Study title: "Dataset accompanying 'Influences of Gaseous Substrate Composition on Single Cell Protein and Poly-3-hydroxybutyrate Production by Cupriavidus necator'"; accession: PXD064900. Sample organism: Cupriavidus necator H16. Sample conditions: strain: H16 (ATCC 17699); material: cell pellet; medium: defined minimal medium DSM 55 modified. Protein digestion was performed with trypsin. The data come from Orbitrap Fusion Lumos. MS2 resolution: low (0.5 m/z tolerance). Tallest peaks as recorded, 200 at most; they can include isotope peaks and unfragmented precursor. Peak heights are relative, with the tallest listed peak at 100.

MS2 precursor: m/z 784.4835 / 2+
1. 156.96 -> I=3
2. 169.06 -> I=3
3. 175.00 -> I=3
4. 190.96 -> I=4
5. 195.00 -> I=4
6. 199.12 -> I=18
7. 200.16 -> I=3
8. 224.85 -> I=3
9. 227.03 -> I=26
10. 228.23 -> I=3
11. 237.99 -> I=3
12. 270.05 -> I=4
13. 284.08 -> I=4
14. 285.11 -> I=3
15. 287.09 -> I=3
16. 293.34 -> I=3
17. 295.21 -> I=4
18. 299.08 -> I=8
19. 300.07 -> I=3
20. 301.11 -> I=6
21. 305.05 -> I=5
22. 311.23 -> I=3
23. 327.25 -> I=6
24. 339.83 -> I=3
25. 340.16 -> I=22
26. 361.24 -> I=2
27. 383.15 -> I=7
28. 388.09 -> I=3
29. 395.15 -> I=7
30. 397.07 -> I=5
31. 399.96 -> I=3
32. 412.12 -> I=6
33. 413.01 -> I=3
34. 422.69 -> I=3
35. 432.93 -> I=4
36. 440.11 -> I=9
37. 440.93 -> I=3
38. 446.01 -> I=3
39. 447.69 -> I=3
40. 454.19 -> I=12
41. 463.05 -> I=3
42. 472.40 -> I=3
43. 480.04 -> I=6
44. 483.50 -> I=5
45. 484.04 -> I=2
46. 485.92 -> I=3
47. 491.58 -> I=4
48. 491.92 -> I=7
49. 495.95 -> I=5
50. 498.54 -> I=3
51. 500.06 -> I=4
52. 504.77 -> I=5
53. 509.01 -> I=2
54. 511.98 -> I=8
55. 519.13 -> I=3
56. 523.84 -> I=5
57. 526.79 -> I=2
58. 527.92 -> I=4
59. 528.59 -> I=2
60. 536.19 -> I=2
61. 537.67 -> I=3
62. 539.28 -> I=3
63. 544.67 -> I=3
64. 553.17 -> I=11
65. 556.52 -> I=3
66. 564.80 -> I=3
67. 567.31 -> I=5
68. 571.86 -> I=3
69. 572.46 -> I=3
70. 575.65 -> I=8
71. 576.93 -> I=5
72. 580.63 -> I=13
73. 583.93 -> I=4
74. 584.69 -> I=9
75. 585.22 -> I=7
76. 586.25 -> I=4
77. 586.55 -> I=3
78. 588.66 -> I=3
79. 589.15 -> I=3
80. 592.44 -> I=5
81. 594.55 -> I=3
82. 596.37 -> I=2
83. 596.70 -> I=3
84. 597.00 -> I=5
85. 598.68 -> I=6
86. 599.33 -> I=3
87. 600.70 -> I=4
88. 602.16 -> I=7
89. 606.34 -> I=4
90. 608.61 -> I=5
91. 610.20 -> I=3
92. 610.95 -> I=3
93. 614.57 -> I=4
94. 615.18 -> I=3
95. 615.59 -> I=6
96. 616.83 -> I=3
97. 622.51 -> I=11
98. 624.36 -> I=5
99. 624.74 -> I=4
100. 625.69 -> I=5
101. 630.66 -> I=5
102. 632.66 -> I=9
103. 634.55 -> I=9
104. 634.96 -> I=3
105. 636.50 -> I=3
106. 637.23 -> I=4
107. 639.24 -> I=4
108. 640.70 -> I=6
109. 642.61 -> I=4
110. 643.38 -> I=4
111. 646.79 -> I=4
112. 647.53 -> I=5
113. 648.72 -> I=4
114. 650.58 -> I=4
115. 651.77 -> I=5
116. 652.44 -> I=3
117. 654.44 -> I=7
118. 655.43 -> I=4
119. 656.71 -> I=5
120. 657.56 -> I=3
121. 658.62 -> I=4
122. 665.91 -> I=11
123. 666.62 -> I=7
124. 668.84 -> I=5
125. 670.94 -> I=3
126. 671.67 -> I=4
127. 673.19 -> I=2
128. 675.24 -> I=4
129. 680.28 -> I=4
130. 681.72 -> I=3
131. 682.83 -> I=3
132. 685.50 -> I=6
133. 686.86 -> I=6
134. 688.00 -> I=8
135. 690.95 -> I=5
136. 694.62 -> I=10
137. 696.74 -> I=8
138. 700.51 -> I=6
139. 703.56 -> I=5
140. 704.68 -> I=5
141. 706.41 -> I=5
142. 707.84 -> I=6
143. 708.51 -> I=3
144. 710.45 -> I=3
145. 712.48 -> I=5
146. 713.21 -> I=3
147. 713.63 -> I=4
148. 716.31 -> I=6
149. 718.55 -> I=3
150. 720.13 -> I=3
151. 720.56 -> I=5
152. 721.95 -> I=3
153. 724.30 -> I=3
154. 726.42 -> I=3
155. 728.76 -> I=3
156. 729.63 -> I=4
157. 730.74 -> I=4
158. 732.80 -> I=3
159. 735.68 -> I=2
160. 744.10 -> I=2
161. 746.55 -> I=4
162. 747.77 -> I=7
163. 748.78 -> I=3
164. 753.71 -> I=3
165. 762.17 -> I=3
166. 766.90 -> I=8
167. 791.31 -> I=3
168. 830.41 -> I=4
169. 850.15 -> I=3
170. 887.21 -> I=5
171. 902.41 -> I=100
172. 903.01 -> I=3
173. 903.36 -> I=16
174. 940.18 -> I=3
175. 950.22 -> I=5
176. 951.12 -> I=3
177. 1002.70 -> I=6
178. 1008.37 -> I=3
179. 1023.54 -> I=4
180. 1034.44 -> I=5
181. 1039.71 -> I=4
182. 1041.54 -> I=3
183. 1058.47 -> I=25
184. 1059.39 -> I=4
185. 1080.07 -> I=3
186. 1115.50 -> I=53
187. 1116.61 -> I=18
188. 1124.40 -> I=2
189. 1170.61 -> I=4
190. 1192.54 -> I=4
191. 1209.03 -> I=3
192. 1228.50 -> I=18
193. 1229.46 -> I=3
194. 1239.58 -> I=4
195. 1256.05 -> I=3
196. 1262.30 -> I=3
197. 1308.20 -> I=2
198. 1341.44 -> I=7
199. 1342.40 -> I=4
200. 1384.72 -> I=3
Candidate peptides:
1) ILLIGGVPVPYSLAR [99%]
Modified residues: none; Elemental formula: C75H126N18O18; Calculated monoisotopic mass: 1566.9497 Da; Matched intensity: 27%; Bonds covered: 7 of 14; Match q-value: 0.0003; Organism: Cupriavidus necator; Precursor neutral mass: 1566.952 Da; Stretches of unproven order: P8-A14
Fragment annotation: 175.00 y1, 902.41 y8, 1058.47 y10, 1115.50 y11, 1228.50 y12, 227.03 b2, 340.16 b3, 567.31 b6, 199.12 a2, 539.28 a6, 1059.39 y10 iso1, 1116.61 y11 iso1, 1229.46 y12 iso1